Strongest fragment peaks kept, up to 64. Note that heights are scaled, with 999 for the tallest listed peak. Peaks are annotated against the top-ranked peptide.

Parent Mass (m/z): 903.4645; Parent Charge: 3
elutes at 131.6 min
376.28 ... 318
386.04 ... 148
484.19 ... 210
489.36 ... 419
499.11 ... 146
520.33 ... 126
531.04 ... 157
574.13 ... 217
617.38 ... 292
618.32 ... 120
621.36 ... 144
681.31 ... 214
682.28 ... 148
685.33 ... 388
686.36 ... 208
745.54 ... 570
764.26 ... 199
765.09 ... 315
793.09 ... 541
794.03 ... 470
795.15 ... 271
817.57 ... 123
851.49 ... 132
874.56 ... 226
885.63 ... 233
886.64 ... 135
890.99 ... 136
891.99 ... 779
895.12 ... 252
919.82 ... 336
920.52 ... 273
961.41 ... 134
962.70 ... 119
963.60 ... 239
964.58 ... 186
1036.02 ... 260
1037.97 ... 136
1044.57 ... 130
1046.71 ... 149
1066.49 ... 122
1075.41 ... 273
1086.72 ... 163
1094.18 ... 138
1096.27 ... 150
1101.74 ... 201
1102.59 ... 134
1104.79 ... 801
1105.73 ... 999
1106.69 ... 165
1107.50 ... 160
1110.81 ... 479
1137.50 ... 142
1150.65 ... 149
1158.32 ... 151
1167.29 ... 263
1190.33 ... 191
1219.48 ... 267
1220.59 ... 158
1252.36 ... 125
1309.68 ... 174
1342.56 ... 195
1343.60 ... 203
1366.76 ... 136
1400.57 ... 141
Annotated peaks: [(376.28, "y1 +K(+229.16)"), (489.36, "y2 +L"), (617.38, "y4 +GA"), (963.60, "y7 +FAQ"), (531.04, "y8++ +P"), (851.49, "y14++"), (895.12, "y15++ +S"), (920.52, "b10"), (1046.71, "b21++"), (1110.81, "b23++ +GA"), (1101.74, "b23-H2O++"), (745.54, "y5 or y12++"), (1167.29, "b24++ or y21-H2O++"), (618.32, "y4 M+1"), (964.58, "y7 M+1")]
Interpretation: VSNGAGTM(+15.99)SVSLVADENPFAQGALK(+229.16) (0.90)
PTMs: oxidation on M8 and a TMT 6/10/11-plex tag on K25 | Chemical formula: C113[13C]4H191N30[15N]O40S | Monoisotopic mass: 2707.3690 Da | Mass error: +1.0 ppm | Backbone bonds with an ion: 7 of 24 | Protein: Gelsolin (GSN, P06396) | Observed mass: 2707.372 Da | Order not fixed by the main ion series: V1-V10, L12-N17, F19-Q21, G22-A23

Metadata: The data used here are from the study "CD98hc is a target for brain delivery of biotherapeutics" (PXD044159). Biological source: Homo sapiens. Proteolysis was carried out with trypsin. Instrument = Orbitrap Fusion; fragmentation = CID. Fragment m/z values are accurate only to about 0.5.